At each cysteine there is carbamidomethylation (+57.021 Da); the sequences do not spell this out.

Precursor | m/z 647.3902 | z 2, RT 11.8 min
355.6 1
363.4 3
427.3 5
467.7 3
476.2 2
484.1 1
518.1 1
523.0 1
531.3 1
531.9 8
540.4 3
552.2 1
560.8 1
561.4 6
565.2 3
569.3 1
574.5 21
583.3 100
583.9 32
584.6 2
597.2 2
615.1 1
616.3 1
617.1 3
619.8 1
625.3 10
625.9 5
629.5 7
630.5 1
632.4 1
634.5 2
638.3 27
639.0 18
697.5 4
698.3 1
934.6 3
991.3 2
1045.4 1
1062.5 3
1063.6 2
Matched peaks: y6 = 697.5, y7(2+) = 427.3, y9(2+) = 540.4, b5 = 597.2, b10(2+) = 574.5, y5-NH3 = 583.3, y9-NH3 = 1062.5, precursor-H2O(2+) = 638.3, y6 M+1 = 698.3, y9-NH3 M+1 = 1063.6
Candidate: ITPERPLPSRK (prob. 98%)
Modifications: none
Chemical formula: C57H100N18O16
Calculated monoisotopic mass: 1292.7565 Da
Precursor mass error: +7.2 ppm
Intensity explained: 58%
Bonds covered: 4 of 10
Protein match: DEAD-box ATP-dependent RNA helicase CshA (cshA, A0A2T5IF61)
Protein positions: 432-442
Taxon: Trichococcus patagoniensis
Neutral mass: 1292.766 Da

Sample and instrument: The sample material stems from Trichococcus patagoniensis. Experimental condition: strain: DSM 18806T; material: cells; treatment: growth at 0 °C; extract: French press lysate, in-gel tryptic digest; fraction: gel slice b. The proteins were cleaved with trypsin. Run on LTQ Orbitrap, fragmented with CID. Fragment tolerance: 0.5 m/z.